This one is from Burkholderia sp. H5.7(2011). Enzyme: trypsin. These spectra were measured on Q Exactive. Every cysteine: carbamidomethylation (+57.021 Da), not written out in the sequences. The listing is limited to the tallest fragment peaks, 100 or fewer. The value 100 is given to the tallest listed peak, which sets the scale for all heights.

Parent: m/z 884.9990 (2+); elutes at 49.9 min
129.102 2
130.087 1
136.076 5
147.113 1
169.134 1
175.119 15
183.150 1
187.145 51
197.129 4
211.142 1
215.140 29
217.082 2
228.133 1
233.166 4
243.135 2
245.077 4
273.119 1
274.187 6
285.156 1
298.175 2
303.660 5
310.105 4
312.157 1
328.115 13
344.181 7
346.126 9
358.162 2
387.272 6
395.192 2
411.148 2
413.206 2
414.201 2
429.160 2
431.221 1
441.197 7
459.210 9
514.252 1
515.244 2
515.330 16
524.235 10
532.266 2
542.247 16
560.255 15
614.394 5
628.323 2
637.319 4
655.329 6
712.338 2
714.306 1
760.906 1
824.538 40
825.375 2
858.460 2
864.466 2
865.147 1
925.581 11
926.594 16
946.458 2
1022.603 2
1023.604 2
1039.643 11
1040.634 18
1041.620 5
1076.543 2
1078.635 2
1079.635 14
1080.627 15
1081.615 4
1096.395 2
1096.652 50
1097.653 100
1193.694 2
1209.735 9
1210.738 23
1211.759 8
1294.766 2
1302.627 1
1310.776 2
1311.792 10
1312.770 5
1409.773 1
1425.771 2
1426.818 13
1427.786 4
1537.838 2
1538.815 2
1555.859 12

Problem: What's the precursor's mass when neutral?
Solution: The m/z less the proton mass (1.00728), all multiplied by 2, is 1767.983 Da.

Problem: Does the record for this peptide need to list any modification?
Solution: Modifications to report: none.

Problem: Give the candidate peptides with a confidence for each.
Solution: TIEDTIGNTPLVQLVR (0.99)

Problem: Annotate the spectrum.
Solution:
- a2, 187.15
- y10, 1096.65
- y7, 824.54
- b2, 215.14
- b5-H2O, 542.25
- y4, 515.33
- y1, 175.12
- b5, 560.26
- y10-NH3, 1079.64
- internal EDT-H2O, 328.12
- y8, 925.58
- internal EDT, 346.13
- b4, 459.21
- y11, 1209.74
- b4-H2O, 441.20
- b3, 344.18
- y2, 274.19
- b6-H2O, 655.33
- y3, 387.27
- y5, 614.39
- b2-H2O, 197.13
- internal ED, 245.08
- y12, 1310.78
- y10-H2O, 1078.64
- y9-NH3 isotope, 1023.60
- internal IED, 358.16
- y9-NH3, 1022.60
- internal DT, 217.08
- internal IE, 243.14
- a5, 532.27
- y14-NH3, 1537.84
- internal VQ, 228.13
- internal GNT, 273.12
- internal PL-CO, 183.15
- internal IGN, 285.16
- internal PL, 211.14